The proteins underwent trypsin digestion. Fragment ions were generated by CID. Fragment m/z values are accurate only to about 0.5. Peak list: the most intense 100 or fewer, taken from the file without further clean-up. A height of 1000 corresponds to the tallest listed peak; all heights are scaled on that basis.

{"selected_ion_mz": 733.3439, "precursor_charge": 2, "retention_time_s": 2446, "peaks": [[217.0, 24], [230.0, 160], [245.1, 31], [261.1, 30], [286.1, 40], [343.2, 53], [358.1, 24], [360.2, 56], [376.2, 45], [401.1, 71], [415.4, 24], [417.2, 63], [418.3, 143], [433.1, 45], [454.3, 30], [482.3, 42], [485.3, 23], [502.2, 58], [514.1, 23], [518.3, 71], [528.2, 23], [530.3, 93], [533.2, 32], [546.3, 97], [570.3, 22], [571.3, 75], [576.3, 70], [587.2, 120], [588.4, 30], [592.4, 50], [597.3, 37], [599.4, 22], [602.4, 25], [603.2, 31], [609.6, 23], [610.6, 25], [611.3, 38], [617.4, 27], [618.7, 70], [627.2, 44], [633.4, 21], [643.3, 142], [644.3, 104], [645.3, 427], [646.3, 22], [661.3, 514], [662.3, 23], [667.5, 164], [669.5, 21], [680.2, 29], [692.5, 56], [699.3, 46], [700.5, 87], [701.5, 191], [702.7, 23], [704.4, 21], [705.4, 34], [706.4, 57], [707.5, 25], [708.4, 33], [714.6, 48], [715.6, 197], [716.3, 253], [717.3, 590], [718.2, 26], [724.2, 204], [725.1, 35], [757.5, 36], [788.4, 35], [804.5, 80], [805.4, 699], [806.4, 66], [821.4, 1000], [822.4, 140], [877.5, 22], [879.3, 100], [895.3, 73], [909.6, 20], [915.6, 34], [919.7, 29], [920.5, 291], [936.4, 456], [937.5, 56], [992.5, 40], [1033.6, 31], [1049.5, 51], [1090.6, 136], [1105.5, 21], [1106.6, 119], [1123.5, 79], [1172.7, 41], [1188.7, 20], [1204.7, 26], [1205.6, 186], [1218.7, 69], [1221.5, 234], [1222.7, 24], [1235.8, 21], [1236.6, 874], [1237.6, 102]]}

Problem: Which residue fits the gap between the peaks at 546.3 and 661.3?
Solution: Taking the difference yields 115.0, in agreement with aspartate (D), residue mass 115.0.

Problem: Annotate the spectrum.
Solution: 230.0 -> y2, 261.1 -> b2, 343.2 -> y3, 358.1 -> b3-H2O, 376.2 -> b3, 433.1 -> b4, 518.3 -> a5, 528.2 -> b5-H2O, 546.3 -> b5, 571.3 -> y5, 633.4 -> a6, 643.3 -> b6-H2O, 661.3 -> b6, 662.3 -> b6 isotope, 667.5 -> b12++, 708.4 -> y6, 724.2 -> p-H2O++, 788.4 -> y7-NH3, 805.4 -> y7, 806.4 -> y7 isotope, 877.5 -> b8-H2O, 920.5 -> y8, 992.5 -> b9, 1033.6 -> y9, 1090.6 -> y10, 1105.5 -> b10-H2O, 1123.5 -> b10, 1205.6 -> y11, 1236.6 -> b11, 1237.6 -> b11 isotope

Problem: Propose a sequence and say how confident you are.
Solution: {"M[+15.9949]LDGLDPHPMLPN": "95%"}

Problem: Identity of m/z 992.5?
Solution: The peak at m/z 992.5 is the ion b9, which here means the first 9 residues (MLDGLDPHP), charge 1+.